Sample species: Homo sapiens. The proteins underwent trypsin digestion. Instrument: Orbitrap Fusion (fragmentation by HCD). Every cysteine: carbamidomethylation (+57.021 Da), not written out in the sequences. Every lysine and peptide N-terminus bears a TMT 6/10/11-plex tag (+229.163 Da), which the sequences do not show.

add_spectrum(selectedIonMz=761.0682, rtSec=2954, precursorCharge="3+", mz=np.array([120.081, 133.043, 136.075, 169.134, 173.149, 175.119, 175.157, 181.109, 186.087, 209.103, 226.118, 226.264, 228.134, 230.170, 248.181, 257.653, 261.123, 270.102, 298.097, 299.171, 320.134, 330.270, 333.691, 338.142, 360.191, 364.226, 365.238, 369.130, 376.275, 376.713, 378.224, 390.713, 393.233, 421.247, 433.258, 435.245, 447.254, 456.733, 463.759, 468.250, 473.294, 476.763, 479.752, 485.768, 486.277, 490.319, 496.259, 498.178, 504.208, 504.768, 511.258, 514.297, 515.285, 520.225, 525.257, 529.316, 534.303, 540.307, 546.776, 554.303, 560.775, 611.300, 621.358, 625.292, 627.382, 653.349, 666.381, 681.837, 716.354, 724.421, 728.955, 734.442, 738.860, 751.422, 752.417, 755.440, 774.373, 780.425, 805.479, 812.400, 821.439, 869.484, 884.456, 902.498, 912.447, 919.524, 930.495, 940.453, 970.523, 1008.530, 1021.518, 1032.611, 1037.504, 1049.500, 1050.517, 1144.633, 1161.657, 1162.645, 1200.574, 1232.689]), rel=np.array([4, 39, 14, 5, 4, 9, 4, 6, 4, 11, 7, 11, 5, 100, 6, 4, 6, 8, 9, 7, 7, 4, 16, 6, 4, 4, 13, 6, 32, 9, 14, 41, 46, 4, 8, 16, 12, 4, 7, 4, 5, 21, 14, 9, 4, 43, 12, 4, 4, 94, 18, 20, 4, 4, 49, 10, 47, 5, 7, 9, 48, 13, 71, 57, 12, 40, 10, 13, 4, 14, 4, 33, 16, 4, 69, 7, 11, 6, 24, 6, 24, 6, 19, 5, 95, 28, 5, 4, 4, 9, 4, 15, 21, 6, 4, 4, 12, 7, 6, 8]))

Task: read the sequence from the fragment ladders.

The neutral mass calculated from the precursor m/z 761.0682 and charge 3+ is 2280.183 Da.

From the C-terminus, the y series, with water plus one proton (19.018) as its origin:
y1 376.275: +357.257 = K(+229.16)
y2 490.319: +114.044 = N
y3 621.358: +131.039 = M
y4 734.442: +113.084 = L/I
y5 805.479: +71.037 = A
y6 919.524: +114.045 = N
y7 1032.611: +113.087 = L/I
y8 1161.657: +129.046 = E
y9 1232.689: +71.032 = A
What is left from the last y ion to MH+: 1048.50 = a gap that this step does not resolve

Stepping through the b ions from the N-terminus, beginning from a proton (1.007):
b1 393.233: +392.226 = Y with the terminal +229.16
b3 653.349: +260.116 = tentatively L/I + M(+15.99), or P + Y, order unknown
b4 752.417: +99.068 = V
b5 912.447: +160.030 = C(+57.02)
b6 1049.500: +137.053 = H

Sequence with mass gaps: Y<gap 260.116>VCHAELNALMNK. Mass does not tell L from I, so L stands for either.

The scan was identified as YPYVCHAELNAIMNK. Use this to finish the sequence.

260.116: PY, 260.116 by calculation
The peptide's calculated mass is 2280.180 Da.

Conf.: 99%
Ions assigned:
376.28	y1 +K
490.32	y2 +N
621.36	y3 +M
734.44	y4 +I
805.48	y5 +A
919.52	y6 +N
1032.61	y7 +L
1161.66	y8 +E
1232.69	y9 +A
393.23	b1 +Y
653.35	b3 +PY
752.42	b4 +V
912.45	b5 +C
1049.50	b6 +H
525.26	b6²⁺
560.78	b7²⁺ +A
625.29	b8²⁺ +E
681.84	b9²⁺ +L
738.86	b10²⁺ +N
774.37	b11²⁺ +A
473.29	y2-NH3
902.50	y6-NH3
365.24	a1
724.42	a4
884.46	a5
181.11	internal HA-CO
186.09	internal NA
209.10	internal HA
228.13	internal LN
261.12	internal PY
270.10	internal CH-CO
298.10	internal CH
299.17	internal LNA
320.13	internal HAE-H2O
338.14	internal HAE
360.19	internal PYV
369.13	internal CHA
498.18	internal CHAE
520.23	internal PYVC
133.04	imm(C(cam))
136.08	imm(Y)
230.17	tag ion